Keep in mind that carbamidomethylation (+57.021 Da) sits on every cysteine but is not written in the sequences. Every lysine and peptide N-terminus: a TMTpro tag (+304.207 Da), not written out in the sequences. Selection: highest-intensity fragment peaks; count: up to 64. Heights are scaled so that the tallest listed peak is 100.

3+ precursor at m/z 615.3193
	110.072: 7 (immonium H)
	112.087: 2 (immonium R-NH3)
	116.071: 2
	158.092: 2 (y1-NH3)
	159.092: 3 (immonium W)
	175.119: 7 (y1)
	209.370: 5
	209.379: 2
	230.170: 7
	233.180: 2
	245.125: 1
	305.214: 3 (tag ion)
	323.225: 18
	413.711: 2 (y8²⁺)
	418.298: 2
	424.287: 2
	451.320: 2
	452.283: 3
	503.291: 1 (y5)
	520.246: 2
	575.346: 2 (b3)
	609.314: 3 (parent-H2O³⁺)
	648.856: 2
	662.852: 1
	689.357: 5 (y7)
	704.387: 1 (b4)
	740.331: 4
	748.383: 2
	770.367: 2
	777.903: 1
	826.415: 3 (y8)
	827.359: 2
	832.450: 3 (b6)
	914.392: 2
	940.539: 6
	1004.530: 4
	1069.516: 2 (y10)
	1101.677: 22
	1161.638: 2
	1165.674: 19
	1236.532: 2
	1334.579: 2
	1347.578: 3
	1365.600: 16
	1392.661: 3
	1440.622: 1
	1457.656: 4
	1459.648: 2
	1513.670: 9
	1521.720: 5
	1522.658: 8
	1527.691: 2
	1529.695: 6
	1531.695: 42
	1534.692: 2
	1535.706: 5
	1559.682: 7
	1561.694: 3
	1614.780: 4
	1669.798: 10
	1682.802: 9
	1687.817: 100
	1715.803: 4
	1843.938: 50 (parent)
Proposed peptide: AAQEAGWHGEVAGTR, probability 90%
Modified residues: only the fixed ones
Formula: C73[13C]7H123N23[15N]2O25
Precursor error: +3.4 ppm
Bonds covered: 8 of 14
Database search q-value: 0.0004
Taxon: Python bivittatus
Observed mass: 1842.936 Da
Order taken from the database: A1-Q3, G9-E10, V11-T14

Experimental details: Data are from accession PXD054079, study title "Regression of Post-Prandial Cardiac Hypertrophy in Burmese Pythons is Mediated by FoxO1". Organism(s): Python bivittatus. Recorded for this sample: material: heart ventricle tissue; mixed: pooled feeding timepoints (TMT multiplex). The proteins were cleaved with trypsin. The mass spectrometer was Q Exactive HF-X. Multiply charged fragments may be listed at their singly charged m/z, since the data were charge-deconvoluted.